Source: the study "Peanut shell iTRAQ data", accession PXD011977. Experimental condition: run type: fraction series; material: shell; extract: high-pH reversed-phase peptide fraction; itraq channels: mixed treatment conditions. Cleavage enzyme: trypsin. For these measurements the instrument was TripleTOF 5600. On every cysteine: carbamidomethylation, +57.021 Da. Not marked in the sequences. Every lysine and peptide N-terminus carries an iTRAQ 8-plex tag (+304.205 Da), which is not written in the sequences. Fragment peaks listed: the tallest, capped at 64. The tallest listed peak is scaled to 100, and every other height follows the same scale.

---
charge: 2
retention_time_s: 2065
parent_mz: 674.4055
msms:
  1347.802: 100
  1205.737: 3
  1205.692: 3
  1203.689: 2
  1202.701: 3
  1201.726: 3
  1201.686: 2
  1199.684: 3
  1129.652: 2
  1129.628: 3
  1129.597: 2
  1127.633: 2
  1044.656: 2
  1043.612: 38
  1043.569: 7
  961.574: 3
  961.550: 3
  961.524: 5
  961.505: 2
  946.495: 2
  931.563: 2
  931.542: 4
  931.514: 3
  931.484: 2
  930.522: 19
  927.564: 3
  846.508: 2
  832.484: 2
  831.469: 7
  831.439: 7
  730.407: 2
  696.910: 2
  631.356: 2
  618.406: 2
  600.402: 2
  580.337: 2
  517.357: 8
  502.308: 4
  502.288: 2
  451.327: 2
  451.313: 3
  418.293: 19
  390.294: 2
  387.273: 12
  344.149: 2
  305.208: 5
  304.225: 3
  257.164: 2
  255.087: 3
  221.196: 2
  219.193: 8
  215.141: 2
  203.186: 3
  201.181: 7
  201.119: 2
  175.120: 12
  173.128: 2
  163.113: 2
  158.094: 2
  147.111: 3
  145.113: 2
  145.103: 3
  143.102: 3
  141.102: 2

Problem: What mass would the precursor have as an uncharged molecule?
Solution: That works out to 1346.796 Da: (m/z − 1.00728) × 2.

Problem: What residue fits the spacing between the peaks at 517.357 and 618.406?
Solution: Observed 101.049, residue mass 101.048, matched to threonine (T).

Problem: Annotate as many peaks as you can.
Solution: 175.120 is y1, 387.273 is y3, 502.308 is y4, 730.407 is y6, 831.469 is y7, 930.522 is y8, 418.293 is b1, 517.357 is b2, 618.406 is b3, 846.508 is b5, 961.550 is b6, 158.094 is y1-NH3, 257.164 is y2-NH3, 600.402 is b3-H2O, 1347.802 is parent

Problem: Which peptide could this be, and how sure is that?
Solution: LVTVEDIVR [99%]

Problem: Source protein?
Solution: phosphoglucomutase (alpha-D-glucose-1,6-bisphosphate-dependent) (Ahy_A05g022320, A0A444Z2W0), residues 425 to 433.

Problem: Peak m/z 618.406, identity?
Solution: You are looking at b3 at m/z 618.406, which corresponds to the first 3 residues (LVT), charge 1+.

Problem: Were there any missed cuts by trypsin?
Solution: No site was missed.